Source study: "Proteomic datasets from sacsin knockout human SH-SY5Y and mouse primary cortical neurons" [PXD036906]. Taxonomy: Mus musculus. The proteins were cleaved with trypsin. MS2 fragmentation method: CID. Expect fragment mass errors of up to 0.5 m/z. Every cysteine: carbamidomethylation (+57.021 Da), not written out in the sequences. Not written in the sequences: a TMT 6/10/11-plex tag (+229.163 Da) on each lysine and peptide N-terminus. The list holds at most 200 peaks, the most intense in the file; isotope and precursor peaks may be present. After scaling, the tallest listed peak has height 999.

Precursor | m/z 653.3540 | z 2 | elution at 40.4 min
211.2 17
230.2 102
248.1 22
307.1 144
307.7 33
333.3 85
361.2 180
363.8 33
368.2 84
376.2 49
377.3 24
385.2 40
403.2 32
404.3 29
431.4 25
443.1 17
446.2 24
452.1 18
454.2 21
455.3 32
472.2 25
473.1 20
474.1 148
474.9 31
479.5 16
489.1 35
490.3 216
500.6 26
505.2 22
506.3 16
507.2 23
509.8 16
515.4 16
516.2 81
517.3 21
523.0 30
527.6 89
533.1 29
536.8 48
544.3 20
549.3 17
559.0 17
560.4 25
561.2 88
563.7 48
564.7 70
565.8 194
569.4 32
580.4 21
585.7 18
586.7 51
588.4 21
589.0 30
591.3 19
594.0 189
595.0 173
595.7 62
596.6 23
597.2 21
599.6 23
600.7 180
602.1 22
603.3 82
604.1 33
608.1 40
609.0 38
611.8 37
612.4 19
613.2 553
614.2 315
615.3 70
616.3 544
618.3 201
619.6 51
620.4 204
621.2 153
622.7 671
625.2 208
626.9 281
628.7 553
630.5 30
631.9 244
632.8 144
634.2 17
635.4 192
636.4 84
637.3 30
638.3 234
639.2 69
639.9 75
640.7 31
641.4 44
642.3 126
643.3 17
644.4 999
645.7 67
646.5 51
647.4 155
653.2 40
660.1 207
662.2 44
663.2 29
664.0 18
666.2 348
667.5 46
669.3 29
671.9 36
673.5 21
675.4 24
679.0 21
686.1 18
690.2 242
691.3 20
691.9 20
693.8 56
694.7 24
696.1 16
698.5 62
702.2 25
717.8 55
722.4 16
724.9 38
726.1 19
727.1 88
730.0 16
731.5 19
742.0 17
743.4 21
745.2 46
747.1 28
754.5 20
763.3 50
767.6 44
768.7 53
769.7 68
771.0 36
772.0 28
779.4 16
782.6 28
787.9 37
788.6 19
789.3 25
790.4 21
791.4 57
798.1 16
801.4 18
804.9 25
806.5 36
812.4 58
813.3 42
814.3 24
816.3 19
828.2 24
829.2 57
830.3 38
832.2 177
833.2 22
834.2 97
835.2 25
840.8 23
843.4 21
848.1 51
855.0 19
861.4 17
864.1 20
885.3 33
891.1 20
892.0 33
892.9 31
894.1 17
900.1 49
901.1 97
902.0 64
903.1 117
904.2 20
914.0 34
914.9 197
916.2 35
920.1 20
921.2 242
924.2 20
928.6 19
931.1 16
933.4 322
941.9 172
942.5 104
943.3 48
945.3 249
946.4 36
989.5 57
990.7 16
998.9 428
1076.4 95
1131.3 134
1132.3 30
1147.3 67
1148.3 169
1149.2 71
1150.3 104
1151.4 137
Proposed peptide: MISEGSSPIR
Estimated probability: 98%
Alternatives: none in contention
Mods: only the fixed ones | Molecular formula: C52[13C]4H97N14[15N]O18S | Theoretical neutral mass: 1304.6961 Da | Error: -2.1 ppm | Intensity explained: 21% | Cleavages seen: 7 of 9 | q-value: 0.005 | Protein: C-Jun-amino-terminal kinase-interacting protein 2 (Mapk8ip2, Q9ERE9) | Residues: 364-373 | Neutral mass: 1304.693 Da
Peaks accounted for: 361.2 is b1; 385.2 is y3; 446.2 is a2; 472.2 is y4; 474.1 is b2; 474.9 is b2 isotope; 561.2 is b3; 616.3 is y6; 644.4 is prec-H2O++; 690.2 is b4; 691.3 is b4 isotope; 745.2 is y7; 832.2 is y8; 833.2 is y8 isotope; 834.2 is b6; 835.2 is b6 isotope; 921.2 is b7; 945.3 is y9; 946.4 is y9 isotope; 1131.3 is b9; 1132.3 is b9 isotope